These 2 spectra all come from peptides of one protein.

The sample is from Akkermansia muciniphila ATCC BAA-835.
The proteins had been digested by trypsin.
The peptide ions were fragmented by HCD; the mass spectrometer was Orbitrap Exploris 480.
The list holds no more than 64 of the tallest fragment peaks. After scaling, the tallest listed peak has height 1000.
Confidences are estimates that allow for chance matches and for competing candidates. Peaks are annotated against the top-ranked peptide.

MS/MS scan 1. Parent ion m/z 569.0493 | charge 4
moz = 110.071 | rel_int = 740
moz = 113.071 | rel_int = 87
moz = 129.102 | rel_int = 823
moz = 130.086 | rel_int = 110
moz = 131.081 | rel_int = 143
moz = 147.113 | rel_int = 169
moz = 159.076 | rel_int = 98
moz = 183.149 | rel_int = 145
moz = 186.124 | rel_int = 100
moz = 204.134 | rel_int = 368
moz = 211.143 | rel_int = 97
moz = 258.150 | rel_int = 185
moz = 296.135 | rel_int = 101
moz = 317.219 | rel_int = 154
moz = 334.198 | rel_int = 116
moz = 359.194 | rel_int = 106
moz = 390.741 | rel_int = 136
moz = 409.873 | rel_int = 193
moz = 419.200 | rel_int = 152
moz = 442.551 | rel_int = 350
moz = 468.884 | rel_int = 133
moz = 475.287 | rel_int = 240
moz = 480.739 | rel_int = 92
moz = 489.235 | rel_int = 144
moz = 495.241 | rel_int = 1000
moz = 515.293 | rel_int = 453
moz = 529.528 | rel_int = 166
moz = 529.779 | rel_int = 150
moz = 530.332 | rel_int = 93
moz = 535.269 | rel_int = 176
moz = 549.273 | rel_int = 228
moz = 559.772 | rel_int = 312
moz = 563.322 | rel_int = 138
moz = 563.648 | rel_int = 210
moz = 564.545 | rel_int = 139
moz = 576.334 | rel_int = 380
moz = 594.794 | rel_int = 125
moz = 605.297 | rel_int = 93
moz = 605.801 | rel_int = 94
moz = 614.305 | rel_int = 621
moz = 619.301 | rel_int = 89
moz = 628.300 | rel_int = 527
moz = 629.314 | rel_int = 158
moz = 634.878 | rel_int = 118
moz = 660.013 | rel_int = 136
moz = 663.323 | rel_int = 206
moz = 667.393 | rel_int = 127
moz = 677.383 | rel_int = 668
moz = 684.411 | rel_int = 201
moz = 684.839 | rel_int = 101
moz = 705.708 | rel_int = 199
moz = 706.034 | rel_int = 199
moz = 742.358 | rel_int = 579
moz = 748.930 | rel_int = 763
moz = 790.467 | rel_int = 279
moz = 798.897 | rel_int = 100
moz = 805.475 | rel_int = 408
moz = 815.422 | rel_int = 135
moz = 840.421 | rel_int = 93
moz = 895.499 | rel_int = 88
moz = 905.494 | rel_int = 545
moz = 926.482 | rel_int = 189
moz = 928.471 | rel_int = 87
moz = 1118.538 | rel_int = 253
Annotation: imm H at 110.071, y1-H2O at 129.102, y1-NH3 at 130.086, a2 at 131.081, y1 at 147.113, b2 at 159.076, y2-H2O at 186.124, y2 at 204.134, b3 at 296.135, y3 at 317.219, b11 3+ at 419.200, y5 at 475.287, b13 3+ at 495.241, y19 4+ at 529.528, y19 4+ 13C at 529.779, b10 2+ at 559.772, parent-H2O 4+ at 564.545, y6 at 576.334, b17 3+ at 619.301, b11 2+ at 628.300, y18 3+ at 660.013, y7 at 677.383, b12 2+ at 684.839, y19 3+ at 705.708, b13 2+ at 742.358, y8 at 790.467, b14 2+ at 798.897, b15-H2O 2+ at 840.421, y9 at 905.494, b10 at 1118.538
Candidate: GTHEYRGLFGHIDITTGTLGK
Confidence: high

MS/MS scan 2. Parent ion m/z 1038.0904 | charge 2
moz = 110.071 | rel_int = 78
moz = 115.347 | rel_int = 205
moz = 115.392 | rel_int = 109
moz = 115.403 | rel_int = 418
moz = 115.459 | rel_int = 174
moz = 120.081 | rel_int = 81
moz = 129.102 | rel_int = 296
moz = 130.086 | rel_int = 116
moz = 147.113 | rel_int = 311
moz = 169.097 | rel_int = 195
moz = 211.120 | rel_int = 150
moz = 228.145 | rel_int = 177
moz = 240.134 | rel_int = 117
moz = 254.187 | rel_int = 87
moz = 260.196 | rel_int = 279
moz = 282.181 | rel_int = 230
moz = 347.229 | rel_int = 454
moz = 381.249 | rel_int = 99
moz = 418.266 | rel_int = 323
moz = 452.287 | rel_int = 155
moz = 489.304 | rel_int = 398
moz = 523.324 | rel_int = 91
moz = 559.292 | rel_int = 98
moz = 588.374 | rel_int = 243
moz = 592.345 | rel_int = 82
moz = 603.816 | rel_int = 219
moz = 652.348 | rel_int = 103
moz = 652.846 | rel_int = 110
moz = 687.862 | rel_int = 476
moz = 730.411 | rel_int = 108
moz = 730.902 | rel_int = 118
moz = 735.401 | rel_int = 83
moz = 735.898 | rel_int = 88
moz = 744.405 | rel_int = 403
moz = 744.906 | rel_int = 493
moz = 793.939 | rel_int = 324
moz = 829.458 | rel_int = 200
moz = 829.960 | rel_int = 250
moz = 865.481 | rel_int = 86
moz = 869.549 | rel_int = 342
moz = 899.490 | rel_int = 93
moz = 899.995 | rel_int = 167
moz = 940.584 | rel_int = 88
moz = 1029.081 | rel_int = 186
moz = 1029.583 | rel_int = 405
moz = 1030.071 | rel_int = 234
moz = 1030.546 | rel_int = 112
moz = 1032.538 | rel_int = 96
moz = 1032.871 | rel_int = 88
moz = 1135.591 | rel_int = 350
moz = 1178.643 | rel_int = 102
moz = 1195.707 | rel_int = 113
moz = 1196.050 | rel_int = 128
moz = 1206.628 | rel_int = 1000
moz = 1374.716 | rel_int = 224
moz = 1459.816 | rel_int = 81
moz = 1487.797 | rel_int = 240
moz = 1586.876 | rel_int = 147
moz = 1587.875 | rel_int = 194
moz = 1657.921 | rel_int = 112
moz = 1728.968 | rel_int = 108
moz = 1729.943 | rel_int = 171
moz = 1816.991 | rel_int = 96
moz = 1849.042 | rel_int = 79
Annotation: imm F at 120.081, y1-H2O at 129.102, y1-NH3 at 130.086, y1 at 147.113, int AP at 169.097, b2-NH3 at 211.120, b2 at 228.145, int APA at 240.134, y2 at 260.196, int PAI at 282.181, y3 at 347.229, int PAIV at 381.249, y4 at 418.266, int PAIVA at 452.287, y5 at 489.304, int PAIVAA at 523.324, b10-H2O 2+ at 559.292, y6 at 588.374, b11 2+ at 603.816, b12 2+ at 652.348, b12 2+ 13C at 652.846, b13 2+ at 687.862, b6-H2O at 730.411, b14-H2O 2+ at 735.401, b14-NH3 2+ at 735.898, b14 2+ at 744.405, b14 2+ 13C at 744.906, b15 2+ at 793.939, b16 2+ at 829.458, b16 2+ 13C at 829.960, y9 at 869.549, b18-H2O 2+ at 899.490, b18-H2O 2+ 13C at 899.995, y10 at 940.584, parent-H2O 2+ at 1029.081, parent-NH3 2+ at 1029.583, b10 at 1135.591, b11 at 1206.628, b13 at 1374.716, a14 at 1459.816, b14 at 1487.797, b15 at 1586.876, b15 13C at 1587.875, b16 at 1657.921
Candidate: ARPYLFSNSVAPAIVAASIK
Confidence: high

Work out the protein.
2-amino-3-ketobutyrate coenzyme A ligase (kbl, B2ULD3).

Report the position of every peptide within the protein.
GTHEYRGLFGHIDITTGTLGK (225-245), ARPYLFSNSVAPAIVAASIK (269-288).

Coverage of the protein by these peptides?
The sequence coverage is 41 of 399 residues, equal to 10%.